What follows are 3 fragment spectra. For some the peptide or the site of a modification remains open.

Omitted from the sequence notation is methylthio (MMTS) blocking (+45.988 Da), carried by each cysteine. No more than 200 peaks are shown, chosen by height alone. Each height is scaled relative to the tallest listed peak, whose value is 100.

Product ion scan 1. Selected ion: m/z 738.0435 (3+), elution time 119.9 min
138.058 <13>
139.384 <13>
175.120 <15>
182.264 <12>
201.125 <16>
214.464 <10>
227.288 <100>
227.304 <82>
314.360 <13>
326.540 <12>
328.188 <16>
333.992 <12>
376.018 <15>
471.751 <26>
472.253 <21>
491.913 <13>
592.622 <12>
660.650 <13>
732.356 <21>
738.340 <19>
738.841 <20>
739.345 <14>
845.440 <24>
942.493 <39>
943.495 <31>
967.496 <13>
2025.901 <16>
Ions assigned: nothing assigned
Best candidate: unidentified

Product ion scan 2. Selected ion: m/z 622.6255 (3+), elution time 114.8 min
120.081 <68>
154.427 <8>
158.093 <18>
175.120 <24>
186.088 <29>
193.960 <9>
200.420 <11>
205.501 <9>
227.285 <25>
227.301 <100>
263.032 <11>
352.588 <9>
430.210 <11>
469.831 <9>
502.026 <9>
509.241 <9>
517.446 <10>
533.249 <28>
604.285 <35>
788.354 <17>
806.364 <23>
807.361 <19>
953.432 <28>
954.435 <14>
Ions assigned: nothing assigned
Best candidate: not identified

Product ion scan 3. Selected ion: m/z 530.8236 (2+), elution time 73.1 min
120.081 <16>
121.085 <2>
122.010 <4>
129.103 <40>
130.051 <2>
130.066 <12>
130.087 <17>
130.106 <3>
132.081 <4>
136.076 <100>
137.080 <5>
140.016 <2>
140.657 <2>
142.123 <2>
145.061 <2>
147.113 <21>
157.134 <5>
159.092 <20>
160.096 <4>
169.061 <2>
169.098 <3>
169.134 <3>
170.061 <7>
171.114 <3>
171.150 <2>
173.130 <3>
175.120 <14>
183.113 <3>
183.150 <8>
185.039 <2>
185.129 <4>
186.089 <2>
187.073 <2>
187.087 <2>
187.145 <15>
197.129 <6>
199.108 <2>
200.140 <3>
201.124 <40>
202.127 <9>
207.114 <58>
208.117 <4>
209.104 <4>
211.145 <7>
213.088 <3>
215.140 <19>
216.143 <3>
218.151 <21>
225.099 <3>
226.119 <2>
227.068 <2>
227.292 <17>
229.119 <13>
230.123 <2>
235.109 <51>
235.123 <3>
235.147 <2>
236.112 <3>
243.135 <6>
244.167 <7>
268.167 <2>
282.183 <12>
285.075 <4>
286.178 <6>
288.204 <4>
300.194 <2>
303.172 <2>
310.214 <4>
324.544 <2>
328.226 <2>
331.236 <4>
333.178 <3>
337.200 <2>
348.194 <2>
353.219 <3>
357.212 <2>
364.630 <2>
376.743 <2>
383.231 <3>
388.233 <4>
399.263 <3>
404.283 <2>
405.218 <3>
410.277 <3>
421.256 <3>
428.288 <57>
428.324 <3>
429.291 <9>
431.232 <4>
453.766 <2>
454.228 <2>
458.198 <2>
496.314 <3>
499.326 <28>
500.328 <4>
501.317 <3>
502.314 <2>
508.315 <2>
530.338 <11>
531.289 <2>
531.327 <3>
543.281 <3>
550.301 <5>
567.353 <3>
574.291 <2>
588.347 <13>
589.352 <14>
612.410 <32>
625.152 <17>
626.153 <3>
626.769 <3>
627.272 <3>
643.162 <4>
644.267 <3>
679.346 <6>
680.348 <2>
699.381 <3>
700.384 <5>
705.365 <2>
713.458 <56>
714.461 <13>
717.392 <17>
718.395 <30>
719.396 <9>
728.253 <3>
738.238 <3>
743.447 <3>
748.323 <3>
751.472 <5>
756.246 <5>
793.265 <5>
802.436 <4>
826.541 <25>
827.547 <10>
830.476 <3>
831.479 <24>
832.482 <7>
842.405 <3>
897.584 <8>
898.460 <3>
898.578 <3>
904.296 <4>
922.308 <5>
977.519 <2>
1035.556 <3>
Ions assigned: nothing assigned
Best candidate: no reliable match

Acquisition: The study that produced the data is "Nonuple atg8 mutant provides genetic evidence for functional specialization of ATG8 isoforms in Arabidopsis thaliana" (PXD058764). The sample analysed here came from Arabidopsis thaliana. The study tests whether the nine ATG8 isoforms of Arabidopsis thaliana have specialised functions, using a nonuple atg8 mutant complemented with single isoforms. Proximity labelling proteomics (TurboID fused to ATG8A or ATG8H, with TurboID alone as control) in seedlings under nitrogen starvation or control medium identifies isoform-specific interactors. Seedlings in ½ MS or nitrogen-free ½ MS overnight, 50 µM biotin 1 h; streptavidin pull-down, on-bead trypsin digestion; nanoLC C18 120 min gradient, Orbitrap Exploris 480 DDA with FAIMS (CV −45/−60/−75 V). The sample: strain: Col-0; material: seedlings, 7-day-old; extract: streptavidin pull-down of biotinylated proteins, on-bead trypsin digest. Digestion was done with trypsin. MS2 spectra: HCD, acquired on Orbitrap Exploris 480.